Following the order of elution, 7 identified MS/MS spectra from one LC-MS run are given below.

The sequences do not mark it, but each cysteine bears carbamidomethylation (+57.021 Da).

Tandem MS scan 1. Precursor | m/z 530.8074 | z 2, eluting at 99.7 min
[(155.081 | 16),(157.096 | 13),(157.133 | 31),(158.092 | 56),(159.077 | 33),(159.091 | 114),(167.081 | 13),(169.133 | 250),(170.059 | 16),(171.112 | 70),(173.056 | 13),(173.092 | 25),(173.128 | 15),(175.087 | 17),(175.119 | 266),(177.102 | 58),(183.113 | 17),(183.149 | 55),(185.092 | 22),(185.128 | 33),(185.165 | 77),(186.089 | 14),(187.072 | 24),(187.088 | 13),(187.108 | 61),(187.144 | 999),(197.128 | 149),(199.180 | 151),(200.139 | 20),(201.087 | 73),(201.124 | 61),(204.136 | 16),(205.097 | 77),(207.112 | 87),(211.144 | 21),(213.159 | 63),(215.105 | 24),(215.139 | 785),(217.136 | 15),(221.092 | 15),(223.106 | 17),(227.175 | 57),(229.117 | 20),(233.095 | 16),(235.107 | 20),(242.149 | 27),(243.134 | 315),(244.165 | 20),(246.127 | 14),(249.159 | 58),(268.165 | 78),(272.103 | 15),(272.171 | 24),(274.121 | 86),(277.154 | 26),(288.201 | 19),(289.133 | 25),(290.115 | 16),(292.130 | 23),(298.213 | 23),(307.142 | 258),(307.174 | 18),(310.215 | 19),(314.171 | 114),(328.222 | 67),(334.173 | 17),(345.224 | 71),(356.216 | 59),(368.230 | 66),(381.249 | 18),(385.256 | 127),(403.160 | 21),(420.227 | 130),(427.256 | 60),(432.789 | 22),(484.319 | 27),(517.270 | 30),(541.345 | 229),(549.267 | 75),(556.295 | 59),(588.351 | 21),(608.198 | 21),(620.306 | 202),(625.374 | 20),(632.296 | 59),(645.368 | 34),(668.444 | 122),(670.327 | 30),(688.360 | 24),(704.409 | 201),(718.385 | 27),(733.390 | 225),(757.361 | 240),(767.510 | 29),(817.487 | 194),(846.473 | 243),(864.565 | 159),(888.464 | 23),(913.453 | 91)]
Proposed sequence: TLLLAELCK (confidence 0.99)
Modified residues: only the fixed ones; Chemical formula: C47H85N11O14S
Fragment matches:
187.144,a2
215.139,b2
307.142,y2
846.473,y7
733.390,y6
620.306,y5
197.128,b2-H2O
420.227,y3
314.171,int LAE
549.267,y4
328.222,b3
427.256,int LLAE
289.133,y2-H2O
298.213,int LLA
310.215,b3-H2O
290.115,y2-NH3
Looks chimeric with: LELYGVPIR, 2+, precursor 530.31. Ions: y1 175.119, b2 243.134, y2 288.201, b3 356.216, y3 385.256, y5 541.345, y6 704.409, y7 817.487

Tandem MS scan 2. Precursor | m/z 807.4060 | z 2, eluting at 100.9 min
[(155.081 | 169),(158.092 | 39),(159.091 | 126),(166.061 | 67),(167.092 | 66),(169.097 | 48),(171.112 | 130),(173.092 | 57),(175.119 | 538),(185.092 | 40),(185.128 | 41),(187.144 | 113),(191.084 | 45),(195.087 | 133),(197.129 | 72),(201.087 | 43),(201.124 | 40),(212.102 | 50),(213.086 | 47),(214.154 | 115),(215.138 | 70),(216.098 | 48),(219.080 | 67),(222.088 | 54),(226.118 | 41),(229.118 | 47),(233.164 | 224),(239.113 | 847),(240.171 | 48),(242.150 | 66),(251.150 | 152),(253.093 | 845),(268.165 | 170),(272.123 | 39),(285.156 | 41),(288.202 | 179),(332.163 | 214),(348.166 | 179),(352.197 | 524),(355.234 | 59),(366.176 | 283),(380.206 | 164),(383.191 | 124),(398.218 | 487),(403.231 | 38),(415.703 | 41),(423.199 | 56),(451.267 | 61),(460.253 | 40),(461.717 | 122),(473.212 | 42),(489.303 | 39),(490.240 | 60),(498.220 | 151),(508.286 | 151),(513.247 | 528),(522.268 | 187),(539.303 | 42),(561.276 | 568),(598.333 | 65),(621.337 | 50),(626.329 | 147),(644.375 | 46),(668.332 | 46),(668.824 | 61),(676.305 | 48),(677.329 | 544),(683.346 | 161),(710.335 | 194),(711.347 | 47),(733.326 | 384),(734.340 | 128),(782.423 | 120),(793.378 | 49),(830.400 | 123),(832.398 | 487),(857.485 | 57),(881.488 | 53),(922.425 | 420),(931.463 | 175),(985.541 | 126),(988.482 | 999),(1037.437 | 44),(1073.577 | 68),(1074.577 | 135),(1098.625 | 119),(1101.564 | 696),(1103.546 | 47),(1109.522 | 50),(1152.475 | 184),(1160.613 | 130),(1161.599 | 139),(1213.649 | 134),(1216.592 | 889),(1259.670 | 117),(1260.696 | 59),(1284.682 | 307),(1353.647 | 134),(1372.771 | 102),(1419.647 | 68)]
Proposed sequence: FLHDLGVVGDAWER (confidence 0.99)
Modified residues: none; Chemical formula: C74H108N20O21
Fragment matches:
988.482,y9
1216.592,y11
253.093,int HD
1101.564,y10
561.276,y4
677.329,y12++
175.119,y1
513.247,b4
398.218,b3
832.398,y7
733.326,y6
366.176,int LHD
233.164,a2
931.463,y8
380.206,b3-H2O
683.346,b6
251.150,int LH
626.329,b5
1353.647,y12
171.112,int LG
159.091,immonium W
782.423,b7
598.333,a5
490.240,y3
423.199,int HDLG
881.488,b8
676.305,y5
229.118,int DL
711.347,b13-H2O++
668.332,y12-H2O++
473.212,y3-NH3
201.124,int DL-CO
158.092,y1-NH3
272.123,int VGD

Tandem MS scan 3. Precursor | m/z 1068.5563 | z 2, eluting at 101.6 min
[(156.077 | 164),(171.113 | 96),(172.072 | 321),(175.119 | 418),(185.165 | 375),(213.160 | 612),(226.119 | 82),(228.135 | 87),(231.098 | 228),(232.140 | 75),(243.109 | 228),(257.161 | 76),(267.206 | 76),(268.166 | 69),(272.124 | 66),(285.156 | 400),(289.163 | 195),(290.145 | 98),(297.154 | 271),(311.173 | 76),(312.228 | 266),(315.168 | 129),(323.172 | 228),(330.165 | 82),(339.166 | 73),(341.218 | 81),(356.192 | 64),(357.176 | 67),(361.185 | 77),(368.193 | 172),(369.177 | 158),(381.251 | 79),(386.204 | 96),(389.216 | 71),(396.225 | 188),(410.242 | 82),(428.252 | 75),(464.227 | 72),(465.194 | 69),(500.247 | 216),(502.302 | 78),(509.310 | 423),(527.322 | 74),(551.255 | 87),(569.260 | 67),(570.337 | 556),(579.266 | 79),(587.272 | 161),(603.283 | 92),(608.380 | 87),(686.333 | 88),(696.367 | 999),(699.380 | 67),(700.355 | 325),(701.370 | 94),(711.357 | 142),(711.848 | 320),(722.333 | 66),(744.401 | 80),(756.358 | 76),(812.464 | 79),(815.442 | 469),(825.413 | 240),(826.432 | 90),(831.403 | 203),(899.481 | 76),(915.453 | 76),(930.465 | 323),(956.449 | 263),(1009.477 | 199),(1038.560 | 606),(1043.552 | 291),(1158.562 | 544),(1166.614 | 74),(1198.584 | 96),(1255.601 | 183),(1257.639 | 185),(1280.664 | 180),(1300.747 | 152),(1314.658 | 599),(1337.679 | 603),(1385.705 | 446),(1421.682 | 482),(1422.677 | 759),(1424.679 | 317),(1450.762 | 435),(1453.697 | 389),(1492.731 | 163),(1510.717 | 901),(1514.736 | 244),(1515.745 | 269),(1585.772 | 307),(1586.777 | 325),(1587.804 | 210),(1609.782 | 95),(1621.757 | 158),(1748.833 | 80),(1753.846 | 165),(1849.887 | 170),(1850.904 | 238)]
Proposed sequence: TEVEQVLGNQPELEPALGGR (confidence 0.90)
Modified residues: none; Chemical formula: C91H150N26O33
Fragment matches:
1038.560,y10
1337.679,y13
570.337,y6
1450.762,y14
175.119,y1
231.098,b2
289.163,y3
1280.664,y12
587.272,b5
686.333,b6
330.165,b3
812.464,y8
232.140,y2
1166.614,y11
699.380,y7
569.260,b5-H2O

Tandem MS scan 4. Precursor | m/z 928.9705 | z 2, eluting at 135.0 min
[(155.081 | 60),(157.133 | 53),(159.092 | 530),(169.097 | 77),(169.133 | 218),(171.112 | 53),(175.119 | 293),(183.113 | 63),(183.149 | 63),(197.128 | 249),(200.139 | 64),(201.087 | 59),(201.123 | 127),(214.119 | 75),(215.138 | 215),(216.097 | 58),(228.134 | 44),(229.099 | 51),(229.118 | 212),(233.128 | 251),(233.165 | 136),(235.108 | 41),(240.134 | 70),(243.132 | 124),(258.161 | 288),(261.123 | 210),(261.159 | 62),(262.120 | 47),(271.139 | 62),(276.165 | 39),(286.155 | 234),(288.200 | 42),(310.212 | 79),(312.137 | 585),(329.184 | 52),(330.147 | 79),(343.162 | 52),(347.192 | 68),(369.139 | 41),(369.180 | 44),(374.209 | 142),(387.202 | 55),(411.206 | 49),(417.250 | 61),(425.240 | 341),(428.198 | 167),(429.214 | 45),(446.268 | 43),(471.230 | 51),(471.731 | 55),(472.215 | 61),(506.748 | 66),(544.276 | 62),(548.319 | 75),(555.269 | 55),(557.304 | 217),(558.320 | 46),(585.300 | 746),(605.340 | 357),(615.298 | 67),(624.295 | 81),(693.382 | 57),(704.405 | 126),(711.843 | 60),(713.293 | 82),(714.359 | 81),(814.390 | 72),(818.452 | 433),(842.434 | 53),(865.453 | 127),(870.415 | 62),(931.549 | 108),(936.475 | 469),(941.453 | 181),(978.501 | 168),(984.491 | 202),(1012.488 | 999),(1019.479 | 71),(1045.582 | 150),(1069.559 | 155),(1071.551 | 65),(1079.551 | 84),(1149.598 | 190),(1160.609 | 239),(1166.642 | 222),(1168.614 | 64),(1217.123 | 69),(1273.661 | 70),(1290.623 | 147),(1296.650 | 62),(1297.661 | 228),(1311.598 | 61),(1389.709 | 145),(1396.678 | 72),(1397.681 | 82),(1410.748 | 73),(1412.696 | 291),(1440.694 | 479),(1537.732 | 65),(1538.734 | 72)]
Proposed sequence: RDEAIPGMAAPMTVWVL (confidence 0.90)
Modified residues: none; Chemical formula: C83H133N21O23S2
Fragment matches:
1012.488,b10
585.300,b5
312.137,int PMT-H2O
159.092,immonium W
1440.694,b14
1412.696,a14
557.304,a5
984.491,a10
941.453,b9
428.198,int PGMAA
330.147,int PMT
240.134,int AAP
615.298,int PMTVW
506.748,b10++
870.415,b8
472.215,b4
417.250,y3
711.843,b14-H2O++
387.202,int TVW
555.269,b11++
471.731,b9++ iso1
471.230,b9++
429.214,int PMTV

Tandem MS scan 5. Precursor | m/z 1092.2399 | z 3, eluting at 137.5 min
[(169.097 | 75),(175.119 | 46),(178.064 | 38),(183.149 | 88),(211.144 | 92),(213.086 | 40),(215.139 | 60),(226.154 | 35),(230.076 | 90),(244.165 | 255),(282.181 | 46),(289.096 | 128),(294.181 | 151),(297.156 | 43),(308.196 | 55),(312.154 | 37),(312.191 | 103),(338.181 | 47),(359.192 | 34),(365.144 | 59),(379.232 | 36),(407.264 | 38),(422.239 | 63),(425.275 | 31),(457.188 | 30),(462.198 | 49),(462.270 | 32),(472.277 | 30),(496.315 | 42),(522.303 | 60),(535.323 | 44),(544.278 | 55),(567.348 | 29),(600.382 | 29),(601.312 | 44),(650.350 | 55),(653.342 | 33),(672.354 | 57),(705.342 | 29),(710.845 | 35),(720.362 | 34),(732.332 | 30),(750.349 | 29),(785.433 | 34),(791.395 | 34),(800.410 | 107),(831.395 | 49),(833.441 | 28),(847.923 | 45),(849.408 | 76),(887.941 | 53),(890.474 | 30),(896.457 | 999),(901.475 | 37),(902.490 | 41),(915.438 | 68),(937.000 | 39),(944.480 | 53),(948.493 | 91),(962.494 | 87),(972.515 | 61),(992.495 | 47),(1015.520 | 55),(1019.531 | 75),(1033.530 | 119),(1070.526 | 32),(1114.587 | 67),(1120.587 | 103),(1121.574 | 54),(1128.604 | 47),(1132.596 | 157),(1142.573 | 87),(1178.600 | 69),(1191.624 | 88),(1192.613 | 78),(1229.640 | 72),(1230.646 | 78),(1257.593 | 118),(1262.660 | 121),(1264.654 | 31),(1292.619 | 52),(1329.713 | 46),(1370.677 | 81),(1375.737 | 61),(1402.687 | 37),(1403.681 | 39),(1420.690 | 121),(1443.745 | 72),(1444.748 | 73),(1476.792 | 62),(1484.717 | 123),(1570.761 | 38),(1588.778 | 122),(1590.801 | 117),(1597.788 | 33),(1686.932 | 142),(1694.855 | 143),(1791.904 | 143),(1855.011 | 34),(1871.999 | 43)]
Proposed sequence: ELGPDTHVIAVCQPAPLTLAATAYLAELDPK (confidence 0.99)
Modified residues: only the fixed ones; Chemical formula: C147H236N36O46S
Fragment matches:
244.165,y2
1132.596,b11
294.181,int PLT-H2O
1686.932,y16
1588.778,b15
1262.660,y12
1420.690,b13
1033.530,b10
312.191,int PLT
1120.587,y10
948.493,y8
1191.624,y11
962.494,b9
849.408,b8
1019.531,y9
1114.587,b11-H2O
1476.792,y14
1375.737,y13
215.139,a2
672.354,y6
1015.520,b10-H2O
1121.574,y21++
944.480,b9-H2O
1292.619,b12
831.395,b8-H2O
282.181,int APL
601.312,y5
297.156,int QPA
496.315,int PLTLA
1403.681,b13-H2O iso1
1570.761,b15-H2O
1402.687,b13-H2O
379.232,int PAPL
710.845,b13++
226.154,y2-H2O
1855.011,y18
359.192,y3
785.433,y7
425.275,int PLTL
732.332,b7-H2O
472.277,y4
457.188,int CQPA
750.349,b7
567.348,int PLTLAA
Looks chimeric with: DGGYPPLNLDNIDFMALYR, 2+, precursor 1092.52. Ions: y1 175.119, b3 230.076, y2 338.181, y4 522.303, y5 653.342, y6 800.410, y7 915.438, y10 1257.593, y11 1370.677, y12 1484.717, y14 1694.855, y15 1791.904

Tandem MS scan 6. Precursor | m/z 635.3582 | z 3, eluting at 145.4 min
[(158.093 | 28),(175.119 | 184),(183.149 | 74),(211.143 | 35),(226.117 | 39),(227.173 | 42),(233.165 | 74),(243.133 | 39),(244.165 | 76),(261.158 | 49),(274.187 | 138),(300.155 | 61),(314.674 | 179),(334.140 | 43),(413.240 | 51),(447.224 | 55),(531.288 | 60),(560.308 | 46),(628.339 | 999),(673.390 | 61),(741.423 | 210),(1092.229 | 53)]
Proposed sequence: IFGELLFETLLPQEVR (confidence 0.99)
Modified residues: none; Chemical formula: C90H142N20O25
Fragment matches:
628.339,y5
741.423,y6
175.119,y1
314.674,y5++
274.187,y2
183.149,int LP-CO
233.165,a2
673.390,b6
300.155,int GEL
531.288,y4
447.224,b4
413.240,int GELL
261.158,b2
560.308,b5
334.140,int FGE
227.173,int LL
226.117,int PQ
243.133,int EL
211.143,int LP
158.093,y1-NH3

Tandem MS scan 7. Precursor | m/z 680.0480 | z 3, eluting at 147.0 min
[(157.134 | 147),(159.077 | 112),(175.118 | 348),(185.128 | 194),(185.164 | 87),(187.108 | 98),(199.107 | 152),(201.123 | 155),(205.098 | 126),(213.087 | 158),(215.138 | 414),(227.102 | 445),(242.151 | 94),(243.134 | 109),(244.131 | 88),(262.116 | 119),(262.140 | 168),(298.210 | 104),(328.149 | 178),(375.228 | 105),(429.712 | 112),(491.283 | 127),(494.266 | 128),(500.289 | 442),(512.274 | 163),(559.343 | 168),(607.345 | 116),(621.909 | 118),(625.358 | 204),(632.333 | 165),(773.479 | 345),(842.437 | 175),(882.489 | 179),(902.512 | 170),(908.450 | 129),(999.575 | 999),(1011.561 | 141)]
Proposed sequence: FGGFIALYGIPETIALIDK (confidence 0.90)
Modified residues: none; Chemical formula: C99H152N20O26
Fragment matches:
999.575,y9
227.102,int PE
500.289,y9++
215.138,int TI
773.479,y7
625.358,int PETIAL
185.128,int IA
328.149,int PET
902.512,y8
559.343,y5
262.140,y2
512.274,int PETIA
199.107,int PE-CO
157.134,int IA-CO
491.283,y9-H2O++
205.098,b2
262.116,b3
375.228,y3
298.210,int IAL
244.131,y2-H2O

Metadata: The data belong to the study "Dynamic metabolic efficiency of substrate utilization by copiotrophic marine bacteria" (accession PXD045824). Organisms in this study: Alteromonas macleodii and Ruegeria pomeroyi DSS-3. Sample conditions: strain: DSS-3; material: cells; medium: acetate. Digest: trypsin. Instrument for these spectra: Orbitrap Fusion.